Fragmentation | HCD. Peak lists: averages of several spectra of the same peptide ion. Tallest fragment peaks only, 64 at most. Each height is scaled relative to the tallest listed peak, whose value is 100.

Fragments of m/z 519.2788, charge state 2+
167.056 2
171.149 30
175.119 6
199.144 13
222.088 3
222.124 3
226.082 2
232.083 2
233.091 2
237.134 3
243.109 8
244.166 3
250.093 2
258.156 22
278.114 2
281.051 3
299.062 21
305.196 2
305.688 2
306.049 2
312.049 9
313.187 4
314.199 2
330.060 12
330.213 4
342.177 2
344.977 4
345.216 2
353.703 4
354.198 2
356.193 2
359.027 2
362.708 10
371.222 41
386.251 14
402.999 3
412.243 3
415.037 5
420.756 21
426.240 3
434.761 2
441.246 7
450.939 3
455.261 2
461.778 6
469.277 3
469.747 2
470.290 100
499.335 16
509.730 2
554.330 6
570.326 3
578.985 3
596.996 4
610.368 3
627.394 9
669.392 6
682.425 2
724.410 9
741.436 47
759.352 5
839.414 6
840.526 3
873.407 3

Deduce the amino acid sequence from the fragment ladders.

The precursor, m/z 519.2788 with charge state 2+, has neutral mass 1036.543 Da.

For the b series, read from the N-terminus and start from a proton (1.007):
b2 199.144: +198.137 = perhaps V + V
b3 313.187: +114.043 = N
b4 441.246: +128.059 = Q
b5 554.330: +113.084 = L/I
b6 682.425: +128.095 = K
MH+ - H2O - last b ion: 337.11 = an open gap

The steps fix [198.137]NQLK[337.11], where a mass stands for residues that they leave open. L = Leu or Ile.

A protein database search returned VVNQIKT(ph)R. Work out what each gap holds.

198.137 = VV (calculated 198.137)
337.11 = T(ph)R (calculated 337.115)
The whole peptide comes to 1036.543 Da, against 1036.543 measured.

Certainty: very strong
Marked peaks: 171.149 -> a2+; 175.119 -> y1+; 199.144 -> b2+; 243.109 -> internal-NQ; 258.156 -> y2-H3PO4+; 313.187 -> b3+; 314.199 -> y5-H3PO4++; 342.177 -> internal-VNQ; 356.193 -> internal-NQI; 371.222 -> y6-H3PO4++; 386.251 -> y3-H3PO4+; 420.756 -> y7-H3PO4++; 441.246 -> b4+; 455.261 -> internal-VNQI; 469.747 -> y7++; 470.290 -> p-H3PO4++; 499.335 -> y4-H3PO4+; 554.330 -> b5+; 627.394 -> y5-H3PO4+; 682.425 -> b6+; 741.436 -> y6-H3PO4+; 839.414 -> y6+